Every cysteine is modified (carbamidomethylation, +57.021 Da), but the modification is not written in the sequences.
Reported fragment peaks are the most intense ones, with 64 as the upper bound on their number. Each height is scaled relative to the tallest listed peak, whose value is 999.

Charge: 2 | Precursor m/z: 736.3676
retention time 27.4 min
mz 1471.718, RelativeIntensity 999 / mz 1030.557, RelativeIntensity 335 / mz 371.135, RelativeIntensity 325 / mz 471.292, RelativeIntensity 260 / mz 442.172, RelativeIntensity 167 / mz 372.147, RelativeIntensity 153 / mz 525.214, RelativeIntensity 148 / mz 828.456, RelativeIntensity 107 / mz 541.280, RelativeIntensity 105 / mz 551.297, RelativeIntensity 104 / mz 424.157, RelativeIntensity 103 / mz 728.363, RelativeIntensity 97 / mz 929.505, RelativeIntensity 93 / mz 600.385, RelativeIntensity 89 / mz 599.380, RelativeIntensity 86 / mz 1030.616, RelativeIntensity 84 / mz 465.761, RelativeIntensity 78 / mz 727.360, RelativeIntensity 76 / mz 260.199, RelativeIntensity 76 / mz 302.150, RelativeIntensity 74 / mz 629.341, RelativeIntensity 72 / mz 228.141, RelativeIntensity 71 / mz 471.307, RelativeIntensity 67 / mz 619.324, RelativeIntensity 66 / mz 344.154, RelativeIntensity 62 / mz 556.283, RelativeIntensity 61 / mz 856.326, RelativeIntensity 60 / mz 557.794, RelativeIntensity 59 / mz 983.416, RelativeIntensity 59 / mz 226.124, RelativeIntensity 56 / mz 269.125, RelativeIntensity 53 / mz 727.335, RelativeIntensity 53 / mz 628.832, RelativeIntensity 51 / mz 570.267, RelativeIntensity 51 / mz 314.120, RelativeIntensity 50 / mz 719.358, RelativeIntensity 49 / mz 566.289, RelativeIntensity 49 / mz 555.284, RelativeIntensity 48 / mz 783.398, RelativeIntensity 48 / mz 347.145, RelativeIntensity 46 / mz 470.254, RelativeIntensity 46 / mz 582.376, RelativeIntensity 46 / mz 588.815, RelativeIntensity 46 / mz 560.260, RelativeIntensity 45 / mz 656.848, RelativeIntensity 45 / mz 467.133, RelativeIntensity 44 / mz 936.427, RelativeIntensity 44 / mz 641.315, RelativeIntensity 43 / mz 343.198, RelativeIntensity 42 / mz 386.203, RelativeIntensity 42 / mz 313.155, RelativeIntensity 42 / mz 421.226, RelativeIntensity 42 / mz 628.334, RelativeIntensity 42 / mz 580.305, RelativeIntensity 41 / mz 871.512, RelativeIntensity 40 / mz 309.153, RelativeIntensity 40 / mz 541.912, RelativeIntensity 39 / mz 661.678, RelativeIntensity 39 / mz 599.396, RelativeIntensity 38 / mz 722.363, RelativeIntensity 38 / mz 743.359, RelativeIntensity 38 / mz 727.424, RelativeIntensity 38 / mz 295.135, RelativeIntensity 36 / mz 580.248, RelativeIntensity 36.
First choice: [+27.9949]-MGPGATTGGDKPNLK
ID confidence: strong
Lower-ranked matches: none close
Mass error: +4.7 ppm
Share of listed intensity explained: 56%
Backbone bonds with an ion: 10 of 14
Order taken from the database: G8-D10, P12-N13, L14-K15
Peak labels:
mz 1471.718, RelativeIntensity 999, label precursor / mz 1030.557, RelativeIntensity 335, label y10 / mz 371.135, RelativeIntensity 325, label b4 / mz 471.292, RelativeIntensity 260, label y4 / mz 442.172, RelativeIntensity 167, label b5 / mz 372.147, RelativeIntensity 153, label ? / mz 525.214, RelativeIntensity 148, label b6-18 / mz 828.456, RelativeIntensity 107, label y8 / mz 541.280, RelativeIntensity 105, label ? / mz 551.297, RelativeIntensity 104, label y11(2+) / mz 424.157, RelativeIntensity 103, label b5-18 / mz 728.363, RelativeIntensity 97, label ? / mz 929.505, RelativeIntensity 93, label y9 / mz 600.385, RelativeIntensity 89, label ? / mz 599.380, RelativeIntensity 86, label y5 / mz 1030.616, RelativeIntensity 84, label ? / mz 465.761, RelativeIntensity 78, label ? / mz 727.360, RelativeIntensity 76, label precursor-18(2+) / mz 260.199, RelativeIntensity 76, label y2 / mz 302.150, RelativeIntensity 74, label ? / mz 629.341, RelativeIntensity 72, label ? / mz 228.141, RelativeIntensity 71, label ? / mz 471.307, RelativeIntensity 67, label ? / mz 619.324, RelativeIntensity 66, label y13-18(2+) / mz 344.154, RelativeIntensity 62, label ? / mz 556.283, RelativeIntensity 61, label ? / mz 856.326, RelativeIntensity 60, label ? / mz 557.794, RelativeIntensity 59, label ? / mz 983.416, RelativeIntensity 59, label b11-18 / mz 226.124, RelativeIntensity 56, label ? / mz 269.125, RelativeIntensity 53, label ? / mz 727.335, RelativeIntensity 53, label ? / mz 628.832, RelativeIntensity 51, label y13(2+)+i / mz 570.267, RelativeIntensity 51, label ? / mz 314.120, RelativeIntensity 50, label b3 / mz 719.358, RelativeIntensity 49, label ? / mz 566.289, RelativeIntensity 49, label ? / mz 555.284, RelativeIntensity 48, label ? / mz 783.398, RelativeIntensity 48, label ? / mz 347.145, RelativeIntensity 46, label ? / mz 470.254, RelativeIntensity 46, label ? / mz 582.376, RelativeIntensity 46, label ? / mz 588.815, RelativeIntensity 46, label ? / mz 560.260, RelativeIntensity 45, label ? / mz 656.848, RelativeIntensity 45, label y14(2+) / mz 467.133, RelativeIntensity 44, label ? / mz 936.427, RelativeIntensity 44, label ? / mz 641.315, RelativeIntensity 43, label ? / mz 343.198, RelativeIntensity 42, label ? / mz 386.203, RelativeIntensity 42, label ? / mz 313.155, RelativeIntensity 42, label ? / mz 421.226, RelativeIntensity 42, label ? / mz 628.334, RelativeIntensity 42, label y13(2+) / mz 580.305, RelativeIntensity 41, label ? / mz 871.512, RelativeIntensity 40, label ? / mz 309.153, RelativeIntensity 40, label ? / mz 541.912, RelativeIntensity 39, label ? / mz 661.678, RelativeIntensity 39, label ? / mz 599.396, RelativeIntensity 38, label ? / mz 722.363, RelativeIntensity 38, label ? / mz 743.359, RelativeIntensity 38, label ? / mz 727.424, RelativeIntensity 38, label ? / mz 295.135, RelativeIntensity 36, label ? / mz 580.248, RelativeIntensity 36, label ?.

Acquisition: The sample: extract: PBS wash with protease inhibitors. Proteolysis was carried out with trypsin. What were the spectra measured on? timsTOF Pro.